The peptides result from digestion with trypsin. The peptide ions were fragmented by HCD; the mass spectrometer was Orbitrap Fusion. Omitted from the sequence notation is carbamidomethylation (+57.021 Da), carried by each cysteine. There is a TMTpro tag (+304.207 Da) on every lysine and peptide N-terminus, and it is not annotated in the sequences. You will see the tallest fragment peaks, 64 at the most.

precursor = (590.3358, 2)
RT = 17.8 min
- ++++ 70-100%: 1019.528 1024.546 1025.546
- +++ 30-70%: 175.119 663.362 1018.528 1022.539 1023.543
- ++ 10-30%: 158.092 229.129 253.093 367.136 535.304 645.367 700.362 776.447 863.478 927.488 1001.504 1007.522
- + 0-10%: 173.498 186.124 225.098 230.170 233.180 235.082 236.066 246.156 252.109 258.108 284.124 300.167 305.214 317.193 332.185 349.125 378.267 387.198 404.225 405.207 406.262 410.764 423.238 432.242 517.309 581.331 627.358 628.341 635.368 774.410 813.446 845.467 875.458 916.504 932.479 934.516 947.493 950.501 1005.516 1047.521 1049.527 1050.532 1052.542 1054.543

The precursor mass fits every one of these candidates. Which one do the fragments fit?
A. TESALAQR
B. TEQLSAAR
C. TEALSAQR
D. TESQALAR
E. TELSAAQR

Answer: B, TEQLSAAR. Matches among the b and y ions: 5 for A, 13 for B, 5 for C, 7 for D and 5 for E.

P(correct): 99%
Fragment assignments:
158.092	y1-NH3
175.119	y1
229.129	y2-NH3
246.156	y2
300.167	y3-NH3
305.214	tag ion
317.193	y3
378.267	a1
387.198	y4-NH3
404.225	y4
406.262	b1
517.309	y5
535.304	b2
581.331	parent-H2O²⁺
627.358	y6-H2O
628.341	y6-NH3
635.368	a3
645.367	y6
663.362	b3
774.410	y7
776.447	b4
845.467	b5-H2O
863.478	b5
916.504	b6-H2O
934.516	b6